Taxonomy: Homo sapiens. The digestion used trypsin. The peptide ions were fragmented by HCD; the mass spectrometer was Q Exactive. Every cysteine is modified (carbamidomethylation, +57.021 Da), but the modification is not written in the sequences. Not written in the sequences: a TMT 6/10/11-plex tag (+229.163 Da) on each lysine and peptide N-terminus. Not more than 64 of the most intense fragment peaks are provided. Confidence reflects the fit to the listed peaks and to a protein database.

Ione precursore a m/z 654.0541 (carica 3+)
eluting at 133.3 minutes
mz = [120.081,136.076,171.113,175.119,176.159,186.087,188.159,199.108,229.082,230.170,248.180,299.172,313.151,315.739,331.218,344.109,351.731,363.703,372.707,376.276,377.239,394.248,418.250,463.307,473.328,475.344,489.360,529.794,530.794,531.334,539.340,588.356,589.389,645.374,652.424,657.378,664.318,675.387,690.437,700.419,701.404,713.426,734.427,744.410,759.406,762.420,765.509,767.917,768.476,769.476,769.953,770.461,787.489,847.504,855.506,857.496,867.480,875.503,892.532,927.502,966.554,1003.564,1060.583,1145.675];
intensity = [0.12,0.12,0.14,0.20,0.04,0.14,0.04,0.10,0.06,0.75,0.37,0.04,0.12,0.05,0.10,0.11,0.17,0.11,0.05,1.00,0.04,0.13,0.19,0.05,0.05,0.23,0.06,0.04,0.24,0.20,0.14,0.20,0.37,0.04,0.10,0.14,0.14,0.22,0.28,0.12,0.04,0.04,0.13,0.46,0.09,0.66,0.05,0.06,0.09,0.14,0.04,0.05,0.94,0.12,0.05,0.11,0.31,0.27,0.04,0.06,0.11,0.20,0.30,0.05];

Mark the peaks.
171.113 internal LG; 186.087 internal QG; 199.108 internal PT; 230.170 intact tag; 299.172 internal IQG; 313.151 internal PTN; 331.218 b1; 376.276 y1; 394.248 y5^2; 418.250 b2; 475.344 y2; 531.334 b3; 588.356 b4; 589.389 y3; 657.378 b5-H2O; 675.387 b5; 690.437 y4; 734.427 a6; 744.410 b6-H2O; 762.420 b6; 769.476 y5-H2O; 770.461 y5-NH3; 787.489 y5; 847.504 a7; 857.496 b7-H2O; 875.503 b7; 1003.564 b8; 1060.583 b9

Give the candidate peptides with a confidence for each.
TSLGSSIQGLPTNVK
ID confidence: 99%

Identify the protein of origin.
Perilipin-3 (PLIN3, O60664), residues 342 to 356.

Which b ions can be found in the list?
b1, b2, b3, b4, b5, b6, b7, b8 and b9.

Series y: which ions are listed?
y1, y2, y3, y4 and y5.